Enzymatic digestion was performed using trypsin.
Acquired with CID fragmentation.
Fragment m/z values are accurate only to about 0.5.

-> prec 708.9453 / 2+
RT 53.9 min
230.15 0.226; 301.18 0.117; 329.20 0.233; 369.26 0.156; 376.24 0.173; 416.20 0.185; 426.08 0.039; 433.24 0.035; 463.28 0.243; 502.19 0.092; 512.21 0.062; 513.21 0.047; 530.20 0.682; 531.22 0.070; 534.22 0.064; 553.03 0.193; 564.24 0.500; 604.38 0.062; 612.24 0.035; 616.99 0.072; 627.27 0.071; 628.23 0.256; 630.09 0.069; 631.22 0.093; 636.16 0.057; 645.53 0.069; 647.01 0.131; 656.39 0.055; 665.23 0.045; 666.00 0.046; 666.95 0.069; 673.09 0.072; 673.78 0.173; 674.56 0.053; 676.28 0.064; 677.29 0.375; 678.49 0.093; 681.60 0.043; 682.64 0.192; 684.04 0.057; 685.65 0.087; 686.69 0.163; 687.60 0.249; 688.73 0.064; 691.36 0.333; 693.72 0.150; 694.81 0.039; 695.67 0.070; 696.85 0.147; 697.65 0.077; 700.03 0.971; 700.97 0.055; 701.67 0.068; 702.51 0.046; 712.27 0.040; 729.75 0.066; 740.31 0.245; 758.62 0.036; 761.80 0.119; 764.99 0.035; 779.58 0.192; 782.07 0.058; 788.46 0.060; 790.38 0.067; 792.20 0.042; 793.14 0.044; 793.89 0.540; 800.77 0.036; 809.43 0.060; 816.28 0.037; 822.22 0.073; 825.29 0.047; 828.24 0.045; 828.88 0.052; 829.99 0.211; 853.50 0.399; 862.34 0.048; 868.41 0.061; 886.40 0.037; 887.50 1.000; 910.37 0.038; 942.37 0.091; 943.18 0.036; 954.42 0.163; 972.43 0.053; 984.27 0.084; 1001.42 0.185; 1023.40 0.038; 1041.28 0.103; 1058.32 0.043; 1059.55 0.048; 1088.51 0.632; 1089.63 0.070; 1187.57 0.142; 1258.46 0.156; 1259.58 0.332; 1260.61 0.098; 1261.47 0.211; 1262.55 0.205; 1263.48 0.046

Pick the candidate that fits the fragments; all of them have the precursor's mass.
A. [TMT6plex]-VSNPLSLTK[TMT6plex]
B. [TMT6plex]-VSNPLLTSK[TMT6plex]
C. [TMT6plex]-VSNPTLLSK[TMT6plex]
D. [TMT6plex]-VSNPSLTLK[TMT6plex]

B, which is [TMT6plex]-VSNPLLTSK[TMT6plex].

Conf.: firm, 99%
Ions assigned: 376.24: y1, 463.28: y2, 564.24: y3, 677.29: y4, 790.38: y5, 887.50: y6, 1001.42: y7, 1088.51: y8, 329.20: b1, 416.20: b2, 530.20: b3, 627.27: b4, 740.31: b5, 853.50: b6, 954.42: b7, 512.21: b3-H2O, 301.18: a1, 502.19: a3, 700.03: precursor-H2O++, 531.22: b3 iso1, 1089.63: y8 iso1